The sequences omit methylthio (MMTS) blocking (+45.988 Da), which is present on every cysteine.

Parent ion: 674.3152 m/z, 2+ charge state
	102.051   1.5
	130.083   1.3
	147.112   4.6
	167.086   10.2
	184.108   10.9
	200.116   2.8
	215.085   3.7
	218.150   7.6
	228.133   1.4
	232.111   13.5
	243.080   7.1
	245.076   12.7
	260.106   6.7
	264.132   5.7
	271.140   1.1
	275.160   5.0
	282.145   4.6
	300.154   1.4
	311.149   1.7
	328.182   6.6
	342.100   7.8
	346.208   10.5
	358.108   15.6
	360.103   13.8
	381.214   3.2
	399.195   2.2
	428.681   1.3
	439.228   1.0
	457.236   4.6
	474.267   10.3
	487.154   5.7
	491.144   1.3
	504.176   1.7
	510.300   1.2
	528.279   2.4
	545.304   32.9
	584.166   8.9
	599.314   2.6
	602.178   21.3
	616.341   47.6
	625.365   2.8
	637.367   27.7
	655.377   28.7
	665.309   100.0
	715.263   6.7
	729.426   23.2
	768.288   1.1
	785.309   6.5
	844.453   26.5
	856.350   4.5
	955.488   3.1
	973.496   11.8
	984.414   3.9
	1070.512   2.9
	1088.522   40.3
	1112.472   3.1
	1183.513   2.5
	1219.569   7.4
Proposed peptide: QMDEDLAAQQAK
Confidence: high
Runners-up: n/a
Molecular formula: C54H90N16O22S; Calculated mass: 1346.6136 Da; Precursor mass error: +1.6 ppm; Matched intensity: 77%; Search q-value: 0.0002; Precursor neutral mass: 1346.616 Da
Fragment annotation:
y1 +K 147.112
y2 +A 218.150
y3 +Q 346.208
y4 +Q 474.267
y5 +A 545.304
y6 +A 616.341
y7 +L 729.426
y8 +D 844.453
y9 +E 973.496
y10 +D 1088.522
y11 +M 1219.569
b2 +QM 260.106
b4 +DE 504.176
y4-NH3 457.236
y5-NH3 528.279
y6-NH3 599.314
y9-H2O 955.488
y10-H2O 1070.512
b2-NH3 243.080
b3-NH3 358.108
b4-NH3 487.154
b5-NH3 602.178
b6-NH3 715.263
b7-H2O 785.309
b8-H2O 856.350
b9-H2O 984.414
b10-H2O 1112.472
b11-H2O 1183.513
a2 232.111
p-H2O 2+ 665.309
int(DE) 245.076
int(AAQ) 271.140
int(DLA) 300.154
int(DED) 360.103
int(MDED) 491.144

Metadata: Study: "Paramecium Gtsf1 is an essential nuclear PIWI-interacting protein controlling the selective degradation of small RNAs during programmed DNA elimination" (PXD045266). The sample was prepared from Paramecium triaurelia. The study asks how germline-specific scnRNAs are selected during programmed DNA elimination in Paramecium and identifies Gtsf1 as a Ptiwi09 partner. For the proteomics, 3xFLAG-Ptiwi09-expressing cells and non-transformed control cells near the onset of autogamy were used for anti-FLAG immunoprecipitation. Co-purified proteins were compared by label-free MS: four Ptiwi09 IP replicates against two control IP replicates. Cleavage enzyme: trypsin. Acquisition instrument: LTQ Orbitrap Elite.